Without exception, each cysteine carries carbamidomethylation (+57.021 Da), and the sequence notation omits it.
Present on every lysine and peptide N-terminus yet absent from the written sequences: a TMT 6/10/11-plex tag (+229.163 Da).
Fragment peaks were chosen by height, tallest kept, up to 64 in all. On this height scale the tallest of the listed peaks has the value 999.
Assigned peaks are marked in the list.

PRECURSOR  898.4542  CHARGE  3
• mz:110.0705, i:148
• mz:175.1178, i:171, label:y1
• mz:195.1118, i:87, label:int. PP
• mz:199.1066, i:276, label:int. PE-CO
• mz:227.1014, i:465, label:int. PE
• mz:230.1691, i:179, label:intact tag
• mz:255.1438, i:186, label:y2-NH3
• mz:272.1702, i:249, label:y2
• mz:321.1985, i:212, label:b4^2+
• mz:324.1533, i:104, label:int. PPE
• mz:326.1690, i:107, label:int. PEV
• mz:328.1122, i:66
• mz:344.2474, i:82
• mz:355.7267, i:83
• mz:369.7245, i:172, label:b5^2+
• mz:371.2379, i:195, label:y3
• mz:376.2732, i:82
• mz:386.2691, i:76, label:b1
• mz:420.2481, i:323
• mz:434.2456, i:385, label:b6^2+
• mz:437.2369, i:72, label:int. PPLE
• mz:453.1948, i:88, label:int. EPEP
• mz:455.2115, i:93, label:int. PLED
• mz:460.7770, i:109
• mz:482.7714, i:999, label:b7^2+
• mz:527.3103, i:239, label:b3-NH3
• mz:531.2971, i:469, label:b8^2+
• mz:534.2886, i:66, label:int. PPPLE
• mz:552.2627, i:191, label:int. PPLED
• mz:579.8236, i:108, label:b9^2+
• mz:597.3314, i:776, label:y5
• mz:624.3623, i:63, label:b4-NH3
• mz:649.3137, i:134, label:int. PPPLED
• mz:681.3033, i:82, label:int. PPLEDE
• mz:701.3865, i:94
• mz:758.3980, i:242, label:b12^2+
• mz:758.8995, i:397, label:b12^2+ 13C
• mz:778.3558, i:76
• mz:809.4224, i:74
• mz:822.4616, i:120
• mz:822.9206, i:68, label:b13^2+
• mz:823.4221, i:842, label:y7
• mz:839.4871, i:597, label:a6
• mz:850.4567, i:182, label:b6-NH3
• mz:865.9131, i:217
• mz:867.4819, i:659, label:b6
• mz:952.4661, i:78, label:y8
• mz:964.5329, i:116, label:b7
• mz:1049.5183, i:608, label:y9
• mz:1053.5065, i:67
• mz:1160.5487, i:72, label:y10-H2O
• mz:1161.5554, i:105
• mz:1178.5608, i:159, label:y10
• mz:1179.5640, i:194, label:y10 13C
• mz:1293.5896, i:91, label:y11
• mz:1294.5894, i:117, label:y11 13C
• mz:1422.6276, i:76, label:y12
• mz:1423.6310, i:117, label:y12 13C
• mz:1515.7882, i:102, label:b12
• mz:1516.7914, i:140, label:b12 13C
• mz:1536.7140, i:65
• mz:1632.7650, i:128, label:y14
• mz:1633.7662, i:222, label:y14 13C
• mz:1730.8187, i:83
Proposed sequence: RTGPPEPPPLEDEPEPEPEVPR [0.99]
Mods: only the fixed ones
Elemental formula: C116[13C]4H186N29[15N]O40
Precursor error: -5.2 ppm
Matched intensity: 86%
Bond coverage: 17 of 21
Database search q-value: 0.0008
Order not shown by the fragments: T2-P4, P16-E17, P18-E19

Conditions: They suggest casein labelled with tandem mass tags (TMT) and measured in four runs, possibly as a method or standard test. Enzyme: trypsin. Precursors were fragmented using HCD.